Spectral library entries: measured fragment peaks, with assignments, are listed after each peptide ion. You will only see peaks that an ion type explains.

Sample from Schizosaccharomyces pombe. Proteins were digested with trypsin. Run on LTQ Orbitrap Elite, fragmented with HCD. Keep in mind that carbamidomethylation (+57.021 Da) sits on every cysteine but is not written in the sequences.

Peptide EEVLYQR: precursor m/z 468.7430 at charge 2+
136.074[19] <imm Y>
175.119[88] <y1+>
185.165[57] <internal-VL-CO>
213.160[41] <internal-VL>
231.097[195] <a2+>
241.082[157] <b2-H2O+>
259.092[275] <b2+>
286.150[28] <y2-NH3+>
290.166[89] <y4++>
292.129[11] <internal-YQ>
303.177[251] <y2+>
339.699[70] <y5++>
340.150[234] <b3-H2O+>
358.160[70] <b3+>
449.213[44] <y3-NH3+>
453.234[89] <b4-H2O+>
466.240[999] <y3+>
471.245[15] <b4+>
562.300[28] <y4-NH3+>
579.324[878] <y4+>
678.393[574] <y5+>
789.419[15] <y6-H2O+>
807.433[42] <y6+>
P(correct): 0.99

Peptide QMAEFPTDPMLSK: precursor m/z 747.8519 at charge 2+
120.081[191] <imm F>
201.088[279] <internal-AE>
232.113[139] <a2+>
234.146[79] <y2+>
260.107[124] <b2+>
314.116[150] <b3-NH3+>
348.154[145] <internal-AEF>
443.161[457] <b4-NH3+>
575.322[345] <y5+>
738.848[571] <p-H2O++>
888.446[999] <y8+>
902.364[114] <b8-H2O+>
1035.521[295] <y9+>
1164.561[142] <y10+>
1235.602[291] <y11+>
P(correct): 0.99

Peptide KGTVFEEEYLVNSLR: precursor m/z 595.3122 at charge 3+
120.081[15] <imm F>
136.076[654] <imm Y>
175.120[49] <y1+>
185.165[61] <internal-LV-CO>
213.161[34] <internal-LV>
241.083[17] <internal-EE-H2O>
249.160[60] <internal-YL-CO>
259.094[48] <internal-EE>
277.120[14] <internal-FE>
277.156[52] <internal-YL>
286.165[26] <y5-NH3++>
288.204[32] <y2+>
294.677[70] <y5++>
351.219[34] <y6++>
375.236[112] <y3+>
386.244[49] <b4+>
396.198[32] <b7++>
432.751[25] <y7++>
460.725[31] <b8++>
472.253[55] <y4-NH3+>
489.278[739] <y4+>
533.308[57] <b5+>
542.253[26] <b9++>
571.318[78] <y5-NH3+>
588.346[999] <y5+>
598.799[26] <b10++>
662.352[126] <b6+>
684.402[37] <y6-NH3+>
701.430[425] <y6+>
773.381[21] <b7-H2O+>
791.392[222] <b7+>
864.492[243] <y7+>
892.441[18] <a8+>
902.424[39] <b8-H2O+>
920.436[678] <b8+>
993.530[47] <y8+>
1065.479[60] <b9-H2O+>
1083.498[616] <b9+>
1196.587[234] <b10+>
P(correct): 0.99

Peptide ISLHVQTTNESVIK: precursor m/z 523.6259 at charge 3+
129.102[38] <y1-H2O+>
130.086[29] <y1-NH3+>
147.113[82] <y1+>
173.128[103] <a2+>
201.123[101] <b2+>
251.151[53] <internal-LH>
260.197[76] <y2+>
338.182[105] <internal-SLH>
339.701[54] <b6++>
345.196[17] <y6++>
350.219[17] <internal-LHV>
359.265[20] <y3+>
381.219[36] <b7-H2O++>
390.222[29] <b7++>
395.720[26] <y7++>
431.742[58] <b8-H2O++>
437.251[71] <internal-SLHV>
446.297[91] <y4+>
451.266[34] <b4+>
517.623[55] <p-H2O+++>
517.955[64] <p-NH3+++>
550.336[45] <b5+>
575.342[90] <y5+>
596.799[22] <b11-H2O++>
619.826[23] <y11-NH3++>
628.335[170] <y11++>
672.362[18] <y6-NH3+>
675.873[25] <y12-H2O++>
676.367[32] <y12-NH3++>
678.393[72] <b6+>
684.878[194] <y12++>
689.383[299] <y6+>
719.389[100] <y13-H2O++>
719.885[192] <y13-NH3++>
728.394[999] <y13++>
761.430[33] <b7-H2O+>
779.443[48] <b7+>
790.430[127] <y7+>
862.483[18] <b8-H2O+>
880.495[19] <b8+>
891.479[133] <y8+>
1019.535[93] <y9+>
1118.606[83] <y10+>
P(correct): 0.99